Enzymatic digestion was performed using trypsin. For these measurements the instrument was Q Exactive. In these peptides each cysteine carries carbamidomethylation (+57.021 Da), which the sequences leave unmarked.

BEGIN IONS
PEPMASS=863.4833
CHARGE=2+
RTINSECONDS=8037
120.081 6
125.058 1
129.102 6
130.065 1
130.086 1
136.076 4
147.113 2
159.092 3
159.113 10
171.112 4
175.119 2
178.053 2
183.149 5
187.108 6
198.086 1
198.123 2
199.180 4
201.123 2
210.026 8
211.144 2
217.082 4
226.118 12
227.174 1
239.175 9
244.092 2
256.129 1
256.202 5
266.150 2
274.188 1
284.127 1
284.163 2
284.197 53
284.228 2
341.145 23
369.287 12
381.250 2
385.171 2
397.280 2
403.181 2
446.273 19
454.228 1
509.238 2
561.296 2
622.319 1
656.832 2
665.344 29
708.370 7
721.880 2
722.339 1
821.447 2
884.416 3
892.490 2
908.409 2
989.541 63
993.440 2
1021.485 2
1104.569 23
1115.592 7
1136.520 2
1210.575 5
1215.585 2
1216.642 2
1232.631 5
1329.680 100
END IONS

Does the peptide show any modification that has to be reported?
No, nothing to report.

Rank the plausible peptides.
  LGIIPQDPALFDGTIR (99%)

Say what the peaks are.
- imm(F), 120.081
- b2, 171.112
- y1, 175.119
- IP-CO internal, 183.149
- PQ-CO internal, 198.123
- II-CO internal, 199.180
- IP internal, 211.144
- PQ internal, 226.118
- II internal, 227.174
- QD internal, 244.092
- a3, 256.202
- b3, 284.197
- PQD internal, 341.145
- a4, 369.287
- GIIP internal, 381.250
- b4, 397.280
- y4, 446.273
- IPQD internal, 454.228
- PQDPA internal, 509.238
- y5, 561.296
- PQDPAL internal, 622.319
- y12-NH3 2+, 656.832
- y12 2+, 665.344
- y6, 708.370
- y13 2+, 721.880
- y7, 821.447
- y8, 892.490
- y9, 989.541
- y10, 1104.569
- y11, 1232.631
- y12, 1329.680

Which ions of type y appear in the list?
y1, y4, y5, y6, y7, y8, y9, y10, y11, y12 and y13.

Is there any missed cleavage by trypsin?
There are none.

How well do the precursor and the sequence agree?
The calculated m/z equals 863.4803; accordingly, the error equals +3.4 ppm.

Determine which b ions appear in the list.
b2, b3 and b4.